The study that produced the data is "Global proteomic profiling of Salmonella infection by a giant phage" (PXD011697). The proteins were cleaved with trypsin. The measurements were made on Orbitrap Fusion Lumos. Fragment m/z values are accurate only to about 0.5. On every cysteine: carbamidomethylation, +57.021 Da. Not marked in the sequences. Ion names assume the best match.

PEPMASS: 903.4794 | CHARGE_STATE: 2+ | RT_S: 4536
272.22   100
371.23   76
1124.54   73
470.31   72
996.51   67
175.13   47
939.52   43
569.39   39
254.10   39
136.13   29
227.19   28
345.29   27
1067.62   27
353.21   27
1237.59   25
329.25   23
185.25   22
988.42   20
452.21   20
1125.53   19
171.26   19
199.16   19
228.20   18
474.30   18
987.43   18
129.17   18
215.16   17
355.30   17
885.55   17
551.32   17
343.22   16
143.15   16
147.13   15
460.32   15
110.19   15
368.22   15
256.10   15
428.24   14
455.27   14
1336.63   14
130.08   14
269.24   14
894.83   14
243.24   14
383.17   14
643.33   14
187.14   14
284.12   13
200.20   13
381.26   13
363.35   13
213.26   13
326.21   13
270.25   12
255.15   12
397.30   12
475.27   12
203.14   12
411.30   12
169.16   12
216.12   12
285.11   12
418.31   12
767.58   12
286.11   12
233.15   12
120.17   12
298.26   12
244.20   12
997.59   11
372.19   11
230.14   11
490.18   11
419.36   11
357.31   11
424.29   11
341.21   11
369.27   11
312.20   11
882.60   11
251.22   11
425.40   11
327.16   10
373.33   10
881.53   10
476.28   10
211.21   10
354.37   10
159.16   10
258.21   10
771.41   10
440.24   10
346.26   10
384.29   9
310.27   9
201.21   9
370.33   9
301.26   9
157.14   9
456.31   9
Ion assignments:
175.13 → y1 +R
771.41 → y7
939.52 → y9 +PA
996.51 → y10 +G
1067.62 → y11 +A
1124.54 → y12 +G
1237.59 → y13 +L
1336.63 → y14 +V
272.22 → b2 +[Acetyl]-TQ
371.23 → b3 +V
470.31 → b4 +V
569.39 → b5 +V
157.14 → y1-H2O
254.10 → b2-H2O
353.21 → b3-H2O
452.21 → b4-H2O
343.22 → a3
551.32 → y5 or b5-H2O
120.17 → immonium F
136.13 → immonium Y
372.19 → b3 isotope
997.59 → y10 isotope
1125.53 → y12 isotope
Proposed sequence: [Acetyl]-TQVVVLGAGPAGYSAAFR
P(correct): 0.90
Not ruled out: none found
Mods: acetylation on the N-terminus; Chemical formula: C82H128N22O24; Calculated mass: 1804.9472 Da; Explained intensity: 44%; Bonds covered: 10 of 17; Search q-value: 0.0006